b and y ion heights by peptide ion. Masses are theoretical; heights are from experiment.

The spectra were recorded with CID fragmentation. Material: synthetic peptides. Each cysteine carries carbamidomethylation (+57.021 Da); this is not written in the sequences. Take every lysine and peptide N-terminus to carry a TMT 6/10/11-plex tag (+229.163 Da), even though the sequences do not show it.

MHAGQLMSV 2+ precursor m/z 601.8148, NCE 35
205.1183 2 y2
336.1588 2 y3
377.6970 33 b5++
421.7131 4 y8++
434.2390 100 b6++
449.2428 1 y4
498.2696 5 b2
499.7593 59 b7++
543.2753 31 b8++
569.3067 9 b3
626.3282 2 b4
705.3600 1 y7
754.3868 9 b5
842.4189 4 y8
867.4708 10 b6
998.5113 2 b7

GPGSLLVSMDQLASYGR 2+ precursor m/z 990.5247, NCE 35
287.1917 2 b1
395.2037 1 y3
441.2659 5 b3
482.2358 5 y4
520.7451 1 y9++
528.2979 19 b4
553.2729 5 y5
613.7953 12 y11++
641.3820 28 b5
666.3569 10 y6
670.3373 2 y12++
726.8794 8 y13++
754.4661 43 b6
770.3954 2 y14++
794.4155 100 y7
847.4326 5 y16++
853.5345 59 b7
909.4424 9 y8
940.5665 18 b8
1040.4829 7 y9
1071.6069 4 b9
1127.5150 38 y10
1186.6339 70 b10
1226.5834 20 y11
1314.6925 9 b11
1339.6675 18 y12
1427.7766 10 b12
1452.7516 6 y13
1498.8137 6 b13
1539.7836 2 y14
1585.8457 2 b14
1693.8578 6 y16
1805.9305 4 b16

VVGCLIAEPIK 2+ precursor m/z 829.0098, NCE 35
329.2386 19 b1
376.2757 33 y1
428.3070 12 b2
485.3285 6 b3
489.3598 5 y2
586.4125 100 y3
615.3599 2 y9++
645.3591 19 b4
664.8941 4 y10++
715.4551 21 y4
758.4432 28 b5
786.4922 45 y5
871.5273 37 b6
899.5764 20 y6
942.5644 31 b7
1012.6604 10 y7
1071.6069 61 b8
1168.6598 5 b9
1172.6910 5 y8
1229.7125 26 y9
1281.7438 9 b10
1328.7809 17 y10

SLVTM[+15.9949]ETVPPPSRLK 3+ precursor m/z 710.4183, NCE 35
376.2757 11 y1
463.8029 22 y6++
512.3292 100 y7++
529.3547 22 b3
561.8635 11 y8++
612.3873 33 y9++
630.4024 22 b4
777.4378 11 b5
800.9501 11 y12++
906.4804 11 b6
926.5984 22 y6
1023.6512 89 y7
1106.5964 11 b8

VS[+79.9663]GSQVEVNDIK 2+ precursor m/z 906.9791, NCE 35
329.2386 11 b1
376.2757 36 y1
473.7740 10 y6++
489.3598 79 y2
496.2370 6 b2
523.3082 2 y7++
553.2584 5 b3
587.3375 5 y8++
604.3867 13 y3
640.2905 3 b4
659.3642 13 y10++
718.4297 46 y4
742.8634 8 y11++
768.3491 6 b5
817.4981 44 y5
867.4175 100 b6
946.5406 25 y6
996.4601 16 b7
1045.6091 16 y7
1095.5284 11 b8
1173.6677 6 y8
1209.5714 9 b9
1260.6997 6 y9
1317.7212 42 y10
1324.5984 31 b10
1437.6824 13 b11
1484.7195 4 y11

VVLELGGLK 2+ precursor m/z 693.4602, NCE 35
302.2050 2 y4++
329.2386 48 b1
376.2757 32 y1
428.3070 51 b2
489.3598 12 y2
529.3445 1 y8++
541.3911 42 b3
546.3813 33 y3
603.4027 100 y4
670.4337 95 b4
716.4868 72 y5
783.5178 53 b5
840.5392 25 b6
845.5294 48 y6
897.5607 18 b7
958.6135 65 y7
1010.6448 17 b8
1057.6819 69 y8